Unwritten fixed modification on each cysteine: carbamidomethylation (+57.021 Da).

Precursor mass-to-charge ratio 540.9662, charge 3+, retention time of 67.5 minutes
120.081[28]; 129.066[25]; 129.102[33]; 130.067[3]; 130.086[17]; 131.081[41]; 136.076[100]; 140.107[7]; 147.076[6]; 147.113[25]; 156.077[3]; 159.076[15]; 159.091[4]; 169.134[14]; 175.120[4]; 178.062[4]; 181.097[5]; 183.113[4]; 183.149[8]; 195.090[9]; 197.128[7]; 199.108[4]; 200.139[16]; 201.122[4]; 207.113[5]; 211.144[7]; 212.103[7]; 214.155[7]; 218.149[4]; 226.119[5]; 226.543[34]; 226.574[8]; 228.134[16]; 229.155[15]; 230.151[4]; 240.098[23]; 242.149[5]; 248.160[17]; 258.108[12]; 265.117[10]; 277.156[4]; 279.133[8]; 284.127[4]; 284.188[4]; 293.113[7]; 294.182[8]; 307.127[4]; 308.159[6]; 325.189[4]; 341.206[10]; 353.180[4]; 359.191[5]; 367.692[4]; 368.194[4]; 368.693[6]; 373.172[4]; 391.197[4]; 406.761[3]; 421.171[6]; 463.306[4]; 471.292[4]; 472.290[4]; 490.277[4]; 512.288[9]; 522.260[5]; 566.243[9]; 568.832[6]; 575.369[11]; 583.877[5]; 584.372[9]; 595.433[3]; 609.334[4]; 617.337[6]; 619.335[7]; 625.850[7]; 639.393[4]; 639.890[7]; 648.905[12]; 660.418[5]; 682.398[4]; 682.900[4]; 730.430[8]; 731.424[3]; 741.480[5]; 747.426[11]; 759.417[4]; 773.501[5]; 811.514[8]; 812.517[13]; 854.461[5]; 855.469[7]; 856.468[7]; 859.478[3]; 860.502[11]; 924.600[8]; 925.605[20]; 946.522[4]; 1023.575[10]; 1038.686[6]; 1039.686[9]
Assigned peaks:
* 147.113 = y1
* 248.160 = y2
* 619.335 = y5
* 747.426 = y6
* 860.502 = y7
* 1023.575 = y8
* 512.288 = y8(2+)
* 568.832 = y9(2+)
* 625.850 = y10(2+)
* 682.398 = y11(2+)
* 258.108 = b2
* 129.102 = y1-H2O
* 130.086 = y1-NH3
* 230.151 = y2-H2O
* 359.191 = y3-H2O
* 617.337 = y10-NH3(2+)
* 240.098 = b2-H2O
* 353.180 = b3-H2O
* 856.468 = b7-H2O
* 391.197 = internal NLY
* 136.076 = imm. Y
* 682.900 = y11(2+)+i
Proposed peptides:
1. EQINLYLKELETK	99%
Formula: C73H121N17O24
Calculated monoisotopic mass: 1619.8770 Da
Precursor mass error: -0.2 ppm
Share of listed intensity explained: 34%
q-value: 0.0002
Protein's organism: Fervidobacterium pennivorans

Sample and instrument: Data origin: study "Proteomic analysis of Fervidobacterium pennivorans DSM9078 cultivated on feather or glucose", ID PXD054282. Sample: Fervidobacterium pennivorans DSM 9078. Recorded for this sample: strain: DSM 9078; genome: CP003260. Proteins were cut into peptides with trypsin. The peptides were measured on Orbitrap Exploris 480.